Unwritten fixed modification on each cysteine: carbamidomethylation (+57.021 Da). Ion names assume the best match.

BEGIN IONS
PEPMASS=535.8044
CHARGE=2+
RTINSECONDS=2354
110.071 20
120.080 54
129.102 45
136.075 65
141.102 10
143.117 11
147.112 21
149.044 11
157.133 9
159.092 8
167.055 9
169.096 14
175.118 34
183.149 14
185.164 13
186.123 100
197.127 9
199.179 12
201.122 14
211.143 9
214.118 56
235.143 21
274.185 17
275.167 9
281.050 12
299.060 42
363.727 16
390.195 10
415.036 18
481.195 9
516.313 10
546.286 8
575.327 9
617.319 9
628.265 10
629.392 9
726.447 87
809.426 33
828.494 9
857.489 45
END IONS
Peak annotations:
* 175.118 = y(1) +R
* 274.185 = y(2) +V
* 516.313 = y(4) +LE
* 629.392 = y(5) +L
* 726.447 = y(6) +P
* 363.727 = y(6) 2+
* 857.489 = y(7) +M
* 214.118 = b(2) +NV
* 186.123 = a(2)
* 183.149 = int(PL-CO)
* 211.143 = int(PL)
First choice: NVMPLLEVR
Certainty: 0.99
Molecular formula: C47H83N13O13S
Calculated mass: 1069.5954 Da
Mass error: -1.1 ppm
Backbone bonds with an ion: 6 of 8
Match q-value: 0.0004

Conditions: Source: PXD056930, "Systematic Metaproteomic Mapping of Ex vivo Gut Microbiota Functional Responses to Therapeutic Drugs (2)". The sample: organism: human gut metagenome; material: feces (ex vivo cultured gut microbiota). Enzymatic digestion was performed using trypsin. Fragment spectra were generated by HCD and measured on Orbitrap Exploris 480.